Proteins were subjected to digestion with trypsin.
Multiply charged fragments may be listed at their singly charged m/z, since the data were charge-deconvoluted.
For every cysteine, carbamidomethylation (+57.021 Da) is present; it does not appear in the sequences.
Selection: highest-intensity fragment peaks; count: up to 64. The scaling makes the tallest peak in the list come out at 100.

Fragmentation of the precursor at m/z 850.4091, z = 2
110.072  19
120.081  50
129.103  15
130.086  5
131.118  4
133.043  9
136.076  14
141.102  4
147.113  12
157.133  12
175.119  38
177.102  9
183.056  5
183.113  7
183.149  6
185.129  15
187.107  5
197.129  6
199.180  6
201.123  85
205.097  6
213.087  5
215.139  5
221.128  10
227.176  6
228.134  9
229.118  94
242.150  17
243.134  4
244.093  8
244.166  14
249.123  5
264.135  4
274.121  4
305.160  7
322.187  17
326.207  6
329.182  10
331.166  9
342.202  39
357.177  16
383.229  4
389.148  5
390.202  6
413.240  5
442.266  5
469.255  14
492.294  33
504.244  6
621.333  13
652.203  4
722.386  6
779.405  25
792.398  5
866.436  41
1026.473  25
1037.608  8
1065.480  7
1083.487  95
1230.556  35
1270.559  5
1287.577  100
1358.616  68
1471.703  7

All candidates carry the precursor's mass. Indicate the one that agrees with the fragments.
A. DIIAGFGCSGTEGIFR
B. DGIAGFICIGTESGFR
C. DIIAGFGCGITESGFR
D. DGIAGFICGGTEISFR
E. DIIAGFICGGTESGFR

A, DIIAGFGCSGTEGIFR. b and y ions matched to peaks: 16 for A, 5 for B, 12 for C, 5 for D and 10 for E.

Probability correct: 99%
Fragment annotation: [(1287.577, "y12"), (1083.487, "y10"), (229.118, "b2"), (201.123, "a2"), (1358.616, "y13"), (120.081, "immonium F"), (866.436, "y8"), (342.202, "b3"), (175.119, "y1"), (1230.556, "y11"), (492.294, "y4"), (779.405, "y7"), (1026.473, "y9"), (322.187, "y2"), (242.150, "int IAG"), (185.129, "int IA"), (621.333, "y5"), (157.133, "int IA-CO"), (133.043, "immonium C(cam)"), (177.102, "int GF-CO"), (305.160, "y2-NH3"), (1471.703, "y14"), (1065.480, "y10-H2O"), (722.386, "y6"), (199.180, "int II-CO"), (205.097, "int GF"), (227.176, "int II"), (413.240, "b4"), (1270.559, "y12-NH3")]